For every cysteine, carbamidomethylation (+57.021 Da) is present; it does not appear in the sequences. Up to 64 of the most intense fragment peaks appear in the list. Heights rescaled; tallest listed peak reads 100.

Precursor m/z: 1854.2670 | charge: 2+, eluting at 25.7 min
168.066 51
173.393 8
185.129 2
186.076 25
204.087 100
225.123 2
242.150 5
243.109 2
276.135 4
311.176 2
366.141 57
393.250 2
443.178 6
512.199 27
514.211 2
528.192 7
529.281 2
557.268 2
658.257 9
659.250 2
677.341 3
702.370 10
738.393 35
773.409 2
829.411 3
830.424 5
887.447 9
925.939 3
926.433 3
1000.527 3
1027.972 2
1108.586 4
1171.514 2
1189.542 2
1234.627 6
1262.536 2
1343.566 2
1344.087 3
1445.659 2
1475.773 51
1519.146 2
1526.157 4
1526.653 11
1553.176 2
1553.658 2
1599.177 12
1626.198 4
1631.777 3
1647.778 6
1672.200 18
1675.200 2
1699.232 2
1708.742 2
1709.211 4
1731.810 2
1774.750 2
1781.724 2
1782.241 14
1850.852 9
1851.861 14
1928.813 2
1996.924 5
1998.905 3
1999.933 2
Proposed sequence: LAFQNMNGSEYFVK, glycosylated (about 2060 Da of glycan, composition uncertain) (0.90)
Identified fragments:
168.066,ox HexNAc-2H2O
185.129,b2
186.076,ox HexNAc-H2O
204.087,ox HexNAc
243.109,internal QN
276.135,internal FQ
366.141,ox HexHexNAc
393.250,y3
512.199,ox HexHexNAcFuc
528.192,ox Hex2HexNAc
557.268,b5-NH3
829.411,y7
925.939,Y1++
926.433,y8-NH3
1171.514,y10-NH3
1189.542,Y4++
1445.659,y12-H2O
1647.778,Y0
1850.852,Y1
1851.861,Y1 isotope
1996.924,Y1+Fuc

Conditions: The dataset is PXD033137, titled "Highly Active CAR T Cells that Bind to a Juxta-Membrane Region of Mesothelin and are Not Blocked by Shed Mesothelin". Derived from Homo sapiens. Sample details: extract: anti-MSLN affinity-purified shed MSLN, trypsin digest; fraction: fraction 3. Protease used: trypsin. MS used: Orbitrap Fusion.